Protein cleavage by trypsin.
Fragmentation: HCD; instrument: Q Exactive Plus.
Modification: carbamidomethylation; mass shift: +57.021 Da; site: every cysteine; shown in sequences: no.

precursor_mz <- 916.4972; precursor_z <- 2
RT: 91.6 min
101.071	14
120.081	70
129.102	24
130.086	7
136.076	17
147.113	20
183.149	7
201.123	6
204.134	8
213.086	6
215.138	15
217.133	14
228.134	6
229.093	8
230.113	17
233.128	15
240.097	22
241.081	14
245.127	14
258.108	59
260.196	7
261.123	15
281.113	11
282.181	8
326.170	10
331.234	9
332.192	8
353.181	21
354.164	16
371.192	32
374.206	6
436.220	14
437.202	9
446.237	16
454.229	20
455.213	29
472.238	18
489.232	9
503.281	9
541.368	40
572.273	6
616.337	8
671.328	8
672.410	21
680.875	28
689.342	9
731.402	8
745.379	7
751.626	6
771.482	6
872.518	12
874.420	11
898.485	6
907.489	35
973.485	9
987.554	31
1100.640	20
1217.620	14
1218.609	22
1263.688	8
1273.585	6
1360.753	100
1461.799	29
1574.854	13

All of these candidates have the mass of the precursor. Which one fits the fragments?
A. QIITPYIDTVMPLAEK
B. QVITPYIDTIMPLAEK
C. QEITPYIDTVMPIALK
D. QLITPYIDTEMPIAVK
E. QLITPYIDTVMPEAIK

Result: C, QEITPYIDTVMPIALK.

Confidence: 0.99
Assignments:
ion	m/z
y1	147.113
y2	260.196
y3	331.234
y5	541.368
y6	672.410
y7	771.482
y8	872.518
y9	987.554
y10	1100.640
y11	1263.688
y12	1360.753
y12^2	680.875
y13	1461.799
y13^2	731.402
b2	258.108
b3	371.192
b4	472.238
y1-H2O	129.102
y1-NH3	130.086
b2-H2O	240.097
b2-NH3	241.081
b3-H2O	353.181
b3-NH3	354.164
b4-H2O	454.229
b4-NH3	455.213
a1	101.071
a2	230.113
p-H2O^2	907.489
internal-TV	201.123
internal-IT	215.138
internal-PY-CO	233.128
internal-PY	261.123
internal-PIA	282.181
internal-PYI	374.206
internal-PYID	489.232
imm(Y)	136.076